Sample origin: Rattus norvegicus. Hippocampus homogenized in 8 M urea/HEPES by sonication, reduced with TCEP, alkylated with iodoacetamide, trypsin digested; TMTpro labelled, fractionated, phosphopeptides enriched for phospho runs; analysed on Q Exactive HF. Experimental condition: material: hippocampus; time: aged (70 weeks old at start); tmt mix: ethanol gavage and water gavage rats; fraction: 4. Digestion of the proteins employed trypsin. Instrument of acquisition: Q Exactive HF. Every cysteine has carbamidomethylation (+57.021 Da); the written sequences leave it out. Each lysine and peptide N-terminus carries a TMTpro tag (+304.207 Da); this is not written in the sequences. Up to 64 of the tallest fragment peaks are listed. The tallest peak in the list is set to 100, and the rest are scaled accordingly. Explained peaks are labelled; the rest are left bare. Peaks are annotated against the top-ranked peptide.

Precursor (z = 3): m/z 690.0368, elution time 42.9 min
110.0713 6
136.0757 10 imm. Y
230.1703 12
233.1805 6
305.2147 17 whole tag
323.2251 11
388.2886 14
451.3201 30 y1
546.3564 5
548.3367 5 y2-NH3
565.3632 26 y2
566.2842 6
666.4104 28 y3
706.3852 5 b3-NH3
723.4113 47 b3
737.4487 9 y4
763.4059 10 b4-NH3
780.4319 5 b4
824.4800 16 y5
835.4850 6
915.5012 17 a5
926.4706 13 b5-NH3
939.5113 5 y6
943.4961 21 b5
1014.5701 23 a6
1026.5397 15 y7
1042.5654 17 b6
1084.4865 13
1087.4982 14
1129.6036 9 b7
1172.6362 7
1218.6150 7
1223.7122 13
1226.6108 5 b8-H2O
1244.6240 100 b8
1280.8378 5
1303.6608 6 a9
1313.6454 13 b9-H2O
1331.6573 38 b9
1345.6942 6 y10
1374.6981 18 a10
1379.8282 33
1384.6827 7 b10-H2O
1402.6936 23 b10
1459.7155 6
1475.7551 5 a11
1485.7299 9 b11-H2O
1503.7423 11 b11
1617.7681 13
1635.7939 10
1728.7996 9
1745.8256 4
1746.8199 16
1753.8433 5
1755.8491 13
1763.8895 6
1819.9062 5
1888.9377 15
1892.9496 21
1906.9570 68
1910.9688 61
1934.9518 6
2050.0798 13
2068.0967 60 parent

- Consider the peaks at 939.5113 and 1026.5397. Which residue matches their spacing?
  The step is 87.0284; serine (S) has residue mass 87.0320 and matches it.

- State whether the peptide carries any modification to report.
  No, none to report.

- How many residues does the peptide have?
  Its length is 13 residues.

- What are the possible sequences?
  - RFDGYVSDSATNK: almost certain